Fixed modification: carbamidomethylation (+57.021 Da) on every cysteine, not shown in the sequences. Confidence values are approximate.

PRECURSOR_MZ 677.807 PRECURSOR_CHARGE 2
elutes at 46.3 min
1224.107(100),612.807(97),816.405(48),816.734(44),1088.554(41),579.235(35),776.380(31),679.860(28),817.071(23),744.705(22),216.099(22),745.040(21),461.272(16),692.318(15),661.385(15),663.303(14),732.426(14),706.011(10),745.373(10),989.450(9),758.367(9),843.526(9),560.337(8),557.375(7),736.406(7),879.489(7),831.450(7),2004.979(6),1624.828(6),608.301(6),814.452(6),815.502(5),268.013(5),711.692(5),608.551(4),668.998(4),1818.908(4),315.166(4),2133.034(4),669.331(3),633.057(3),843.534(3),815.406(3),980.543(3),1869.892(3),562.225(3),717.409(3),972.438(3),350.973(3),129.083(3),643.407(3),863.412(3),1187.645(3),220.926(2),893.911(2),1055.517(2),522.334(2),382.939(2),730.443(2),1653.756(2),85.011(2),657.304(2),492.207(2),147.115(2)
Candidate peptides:
- TTYPAEISSGNSQ - 0.90
Modified residues: none | Molecular formula: C56H87N15O24 | Monoisotopic mass: 1353.6048 Da | Share of listed intensity explained: 18% | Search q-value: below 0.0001 | From protein: Thiosulfate sulfurtransferase GlpE (glpE, C3K330) | Residues: 97-109 | Species: Pseudomonas fluorescens | Order not fixed by the main ion series: T1-Y3, P4-E6, S9-Q13
Assigned peaks: y5 = 492.207 | y6 = 579.235 | y7 = 692.318 | y10 = 989.450 | b6 = 663.303 | b7 = 776.380 | b8 = 863.412 | y2-18 = 216.099 | b7-18 = 758.367

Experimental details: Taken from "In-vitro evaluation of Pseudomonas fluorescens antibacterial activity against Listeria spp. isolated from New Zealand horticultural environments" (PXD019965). The sample analysed here came from Pseudomonas fluorescens. Sample conditions: material: cells; medium: BHI broth; time: 24 h growth; extract: whole-cell lysate, tryptic digest. The protease here was trypsin. The instrument used was TripleTOF 6600.